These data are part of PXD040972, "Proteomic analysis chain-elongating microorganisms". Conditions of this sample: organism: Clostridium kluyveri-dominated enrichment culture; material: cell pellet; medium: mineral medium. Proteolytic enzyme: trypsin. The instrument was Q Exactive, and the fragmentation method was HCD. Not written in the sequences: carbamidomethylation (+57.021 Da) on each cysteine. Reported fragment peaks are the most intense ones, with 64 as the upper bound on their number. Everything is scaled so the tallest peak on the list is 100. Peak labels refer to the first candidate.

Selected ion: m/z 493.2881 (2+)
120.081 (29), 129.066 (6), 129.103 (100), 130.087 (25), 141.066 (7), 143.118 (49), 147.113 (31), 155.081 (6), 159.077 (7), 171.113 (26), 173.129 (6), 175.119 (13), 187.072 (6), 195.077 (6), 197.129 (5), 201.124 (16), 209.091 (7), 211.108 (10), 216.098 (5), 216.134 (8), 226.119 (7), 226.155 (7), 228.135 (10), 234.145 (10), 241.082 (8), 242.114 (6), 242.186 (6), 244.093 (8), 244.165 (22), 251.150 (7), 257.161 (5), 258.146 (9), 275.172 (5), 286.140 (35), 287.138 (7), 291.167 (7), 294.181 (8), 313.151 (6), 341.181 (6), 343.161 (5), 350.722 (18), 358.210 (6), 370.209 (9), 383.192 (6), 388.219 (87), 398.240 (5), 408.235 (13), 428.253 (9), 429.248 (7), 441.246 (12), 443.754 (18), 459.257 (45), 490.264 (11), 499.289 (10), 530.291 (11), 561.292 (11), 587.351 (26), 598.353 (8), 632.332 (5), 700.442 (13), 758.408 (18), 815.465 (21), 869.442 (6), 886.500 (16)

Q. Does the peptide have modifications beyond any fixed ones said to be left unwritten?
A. No, nothing to report.

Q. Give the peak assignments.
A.
mz,ion
129.103,y1-H2O
130.087,y1-NH3
143.118,a2
147.113,y1
155.081,internal-PG
159.077,internal-AD-CO
171.113,b2
187.072,internal-AD
216.134,y2-H2O
226.119,internal-APG
234.145,y2
242.114,internal-PGS
242.186,internal-LK
258.146,a3
286.140,b3
291.167,y3
294.181,y6²⁺
313.151,internal-APGS
350.722,y7²⁺
370.209,y4-H2O
388.219,y4
408.235,y8²⁺
428.253,internal-ADLK
441.246,y5-H2O
443.754,y9²⁺
459.257,y5
587.351,y6
598.353,b6
700.442,y7
815.465,y8
886.500,y9

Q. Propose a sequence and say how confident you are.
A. VADLKAPGSK
Est. probability: 0.99